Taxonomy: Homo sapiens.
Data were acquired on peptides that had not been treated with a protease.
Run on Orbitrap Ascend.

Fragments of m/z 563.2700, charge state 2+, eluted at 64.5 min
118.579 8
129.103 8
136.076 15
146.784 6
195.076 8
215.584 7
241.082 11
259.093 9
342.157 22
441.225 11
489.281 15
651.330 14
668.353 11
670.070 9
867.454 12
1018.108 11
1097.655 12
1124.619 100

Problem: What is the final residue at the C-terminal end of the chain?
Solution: Tryptophan, W.

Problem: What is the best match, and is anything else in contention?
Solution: EEAQQVVHW
Estimated probability: 99%

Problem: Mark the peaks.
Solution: 241.082 (b2-H2O), 259.093 (b2), 342.157 (y2), 441.225 (y3), 651.330 (y5-NH3), 668.353 (y5), 867.454 (y7)